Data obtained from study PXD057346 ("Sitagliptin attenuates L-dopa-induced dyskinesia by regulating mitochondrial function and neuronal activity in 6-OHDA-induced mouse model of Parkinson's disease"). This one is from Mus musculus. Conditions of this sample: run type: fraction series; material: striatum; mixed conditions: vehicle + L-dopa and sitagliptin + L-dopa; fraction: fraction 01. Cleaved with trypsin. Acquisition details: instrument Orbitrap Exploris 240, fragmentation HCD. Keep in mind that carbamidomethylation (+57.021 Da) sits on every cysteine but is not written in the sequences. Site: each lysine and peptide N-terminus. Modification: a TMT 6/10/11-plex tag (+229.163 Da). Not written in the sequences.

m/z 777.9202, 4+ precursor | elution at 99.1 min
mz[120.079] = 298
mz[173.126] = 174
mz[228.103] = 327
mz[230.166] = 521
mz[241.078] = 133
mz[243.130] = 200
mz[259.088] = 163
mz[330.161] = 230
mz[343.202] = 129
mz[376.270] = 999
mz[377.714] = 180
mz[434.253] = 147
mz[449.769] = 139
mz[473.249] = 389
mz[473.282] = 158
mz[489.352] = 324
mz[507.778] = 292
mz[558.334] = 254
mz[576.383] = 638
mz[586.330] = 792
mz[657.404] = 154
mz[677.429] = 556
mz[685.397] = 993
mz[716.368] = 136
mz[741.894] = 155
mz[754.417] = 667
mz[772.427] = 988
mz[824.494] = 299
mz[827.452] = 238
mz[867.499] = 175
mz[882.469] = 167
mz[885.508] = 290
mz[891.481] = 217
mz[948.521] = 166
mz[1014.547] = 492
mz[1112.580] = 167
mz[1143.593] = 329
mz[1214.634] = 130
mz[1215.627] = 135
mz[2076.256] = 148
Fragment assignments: {"120.079": "immonium F", "230.166": "whole tag", "241.078": "int(EE-18)", "243.130": "int(LE)", "259.088": "int(EE)", "330.161": "int(SLE)", "376.270": "y1", "473.249": "b2", "473.282": "int(KD)", "489.352": "y2", "558.334": "a3", "576.383": "y3", "586.330": "b3", "657.404": "a4", "677.429": "y4", "685.397": "b4", "716.368": "int(KDNE)", "754.417": "b5-18", "772.427": "b5", "824.494": "y5", "827.452": "y10^2", "867.499": "b6-18", "882.469": "y11-18^2", "885.508": "b6", "891.481": "y11^2", "1014.547": "b7", "1112.580": "y15^2", "1143.593": "b8", "1214.634": "b9", "1215.627": "b9+i"}
Proposed sequence: ENLVSLEEALQNKDNEFTSIK
Conf.: 99%
PTMs: only the fixed ones | Molecular formula: C128[13C]12H229N30[15N]3O45 | Intensity explained: 86% | Bond coverage: 15 of 20 | Protein's organism: Mus musculus | Neutral mass: 3107.652 Da